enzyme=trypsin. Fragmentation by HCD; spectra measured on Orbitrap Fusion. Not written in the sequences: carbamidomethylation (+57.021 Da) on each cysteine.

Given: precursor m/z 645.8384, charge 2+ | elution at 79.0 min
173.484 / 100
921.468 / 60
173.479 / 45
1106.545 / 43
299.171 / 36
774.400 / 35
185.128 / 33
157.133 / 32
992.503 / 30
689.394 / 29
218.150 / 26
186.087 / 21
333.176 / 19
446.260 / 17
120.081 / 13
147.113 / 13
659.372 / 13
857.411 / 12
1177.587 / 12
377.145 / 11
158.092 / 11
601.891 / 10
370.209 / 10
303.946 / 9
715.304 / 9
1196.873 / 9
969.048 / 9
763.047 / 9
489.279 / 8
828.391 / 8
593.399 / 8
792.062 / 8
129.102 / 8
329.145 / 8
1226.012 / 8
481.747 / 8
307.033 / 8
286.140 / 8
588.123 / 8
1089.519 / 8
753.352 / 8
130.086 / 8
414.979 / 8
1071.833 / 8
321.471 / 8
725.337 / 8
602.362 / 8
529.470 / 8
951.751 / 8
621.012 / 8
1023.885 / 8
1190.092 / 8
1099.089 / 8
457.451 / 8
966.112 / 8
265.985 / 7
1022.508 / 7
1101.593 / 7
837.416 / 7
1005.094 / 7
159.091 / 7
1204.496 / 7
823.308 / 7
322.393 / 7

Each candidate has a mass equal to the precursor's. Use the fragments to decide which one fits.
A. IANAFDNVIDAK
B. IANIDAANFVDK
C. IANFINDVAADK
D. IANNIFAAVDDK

The peptide is IANAFDNVIDAK (A). Matched b and y ions by option: 13 for A, 6 for B, 7 for C and 6 for D.

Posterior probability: 0.99
Explained peaks:
921.468	y8
1106.545	y10
299.171	b3
774.400	y7
185.128	b2
157.133	a2
992.503	y9
218.150	y2
186.087	int. AN
333.176	y3
446.260	y4
120.081	imm F
147.113	y1
659.372	y6
1177.587	y11
377.145	int. FDN
158.092	int. AN-CO
370.209	b4
828.391	b8-NH3
129.102	y1-H2O
329.145	int. DNV
1089.519	y10-NH3
130.086	y1-NH3